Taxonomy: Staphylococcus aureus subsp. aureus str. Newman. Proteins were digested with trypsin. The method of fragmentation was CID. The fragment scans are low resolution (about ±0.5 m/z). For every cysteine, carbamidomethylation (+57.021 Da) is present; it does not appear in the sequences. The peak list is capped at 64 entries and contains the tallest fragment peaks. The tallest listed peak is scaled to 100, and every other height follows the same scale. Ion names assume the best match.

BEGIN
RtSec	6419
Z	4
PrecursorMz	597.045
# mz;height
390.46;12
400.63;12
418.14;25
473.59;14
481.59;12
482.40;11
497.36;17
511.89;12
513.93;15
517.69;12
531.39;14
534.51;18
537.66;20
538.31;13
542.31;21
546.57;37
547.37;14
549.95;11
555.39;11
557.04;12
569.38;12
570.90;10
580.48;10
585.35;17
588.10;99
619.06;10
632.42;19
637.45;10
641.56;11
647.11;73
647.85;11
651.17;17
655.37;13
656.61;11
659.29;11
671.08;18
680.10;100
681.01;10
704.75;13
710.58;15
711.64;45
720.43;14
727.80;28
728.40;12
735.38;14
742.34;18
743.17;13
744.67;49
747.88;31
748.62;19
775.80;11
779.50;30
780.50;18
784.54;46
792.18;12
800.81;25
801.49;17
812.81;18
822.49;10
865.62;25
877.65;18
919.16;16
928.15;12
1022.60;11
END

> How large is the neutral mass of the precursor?
With 1.00728 as the proton mass, (m/z − 1.00728) × 4 = 2384.151 Da.

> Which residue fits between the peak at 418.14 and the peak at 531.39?
They sit 113.25 apart, and that matches leucine or isoleucine (L/I) (residue mass 113.08).

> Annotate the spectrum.
418.14 y4; 531.39 y5; 632.42 y6; 588.10 y11++; 647.11 y17+++; 727.80 b12++; 784.54 b13++; 812.81 b14++; 877.65 b15++; 928.15 b16++

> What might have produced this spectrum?
FKDGIFDYSHDELGETIASIK - strong, 95%

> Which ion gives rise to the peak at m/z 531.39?
The peak at m/z 531.39 comes from y5, that is, the last 5 residues (IASIK), charge 1+.